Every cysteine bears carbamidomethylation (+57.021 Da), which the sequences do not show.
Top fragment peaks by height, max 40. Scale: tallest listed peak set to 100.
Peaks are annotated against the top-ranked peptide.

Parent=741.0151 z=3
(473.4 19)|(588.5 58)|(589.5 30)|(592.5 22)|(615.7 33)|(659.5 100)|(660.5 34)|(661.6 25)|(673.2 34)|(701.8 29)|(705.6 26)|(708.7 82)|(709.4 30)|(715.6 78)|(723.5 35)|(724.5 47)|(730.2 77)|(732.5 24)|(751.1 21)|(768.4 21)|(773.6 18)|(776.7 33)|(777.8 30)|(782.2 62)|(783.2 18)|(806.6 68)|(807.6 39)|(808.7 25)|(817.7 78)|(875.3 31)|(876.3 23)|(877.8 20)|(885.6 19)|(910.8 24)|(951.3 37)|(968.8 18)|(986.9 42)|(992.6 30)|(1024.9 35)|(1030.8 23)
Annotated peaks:
mz,ion
473.4,y4
588.5,y5
589.5,y5 isotope
615.7,b11^2+
659.5,y6
660.5,y6 isotope
673.2,b12^2+
708.7,b13^2+
782.2,b14^2+
806.6,y7
807.6,y7 isotope
817.7,b15^2+
875.3,b16^2+
910.8,b17^2+
992.6,y9
Best hit: SDGLHGYVWDVDAFADANLR, probability 0.90
Mods: none
Theoretical neutral mass: 2220.0236 Da
Error: -0.1 ppm
Intensity explained: 48%
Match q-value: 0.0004
Residues the ladder does not order: S1-V11, N18-R20

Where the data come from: This sample is of Selaginella moellendorffii origin. Sample conditions: run type: fraction series; material: green tissue; extract: native protein extract, size exclusion chromatography; fraction: SEC fraction 33. Proteolysis was carried out with trypsin. Measurements were performed with Orbitrap Fusion Lumos as the instrument. Fragment masses are of low resolution, good to about 0.5 m/z.